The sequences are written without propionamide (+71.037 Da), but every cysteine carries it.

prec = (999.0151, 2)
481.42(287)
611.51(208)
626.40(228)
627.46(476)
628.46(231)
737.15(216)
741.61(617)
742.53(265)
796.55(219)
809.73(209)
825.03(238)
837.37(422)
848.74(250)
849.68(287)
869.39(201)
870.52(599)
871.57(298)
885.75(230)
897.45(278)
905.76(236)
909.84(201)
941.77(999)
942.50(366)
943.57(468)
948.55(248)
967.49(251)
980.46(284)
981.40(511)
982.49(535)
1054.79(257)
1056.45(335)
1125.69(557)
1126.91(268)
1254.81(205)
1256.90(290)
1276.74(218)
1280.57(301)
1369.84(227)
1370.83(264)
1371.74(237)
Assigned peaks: 627.46 = y6; 741.61 = y7 +N; 870.52 = y8 +E; 941.77 = y9 +A; 1054.79 = y10 +L; 1125.69 = y11 +A; 1254.81 = y12 +E; 943.57 = b9; 1056.45 = b10 +L; 1256.90 = b12 +AE; 1370.83 = b13 +N; 611.51 = b6-H2O; 628.46 = y6 iso1; 742.53 = y7 iso1; 871.57 = y8 iso1; 1371.74 = b13 iso1
Likeliest peptide: GEVTEINEALAENPGLVNK, 90%
Molecular formula: C85H141N23O32
Calculated monoisotopic mass: 1996.0113 Da
Error: +2.2 ppm
Share of listed intensity explained: 48%
Backbone bonds with an ion: 7 of 18
Source protein: Glycine cleavage system H protein, mitochondrial (GCSH, P23434)
Residues: 118-136
Organism: Homo sapiens
Precursor neutral mass: 1996.016 Da
Cleavage: one end was not made by the enzyme
Stretches of unproven order: G1-N7, P14-K19

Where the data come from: The sample comes from Homo sapiens. Proteins were proteolysed with trypsin. Acquisition details: instrument LTQ Orbitrap Velos, fragmentation CID. Fragment tolerance: 0.5 m/z.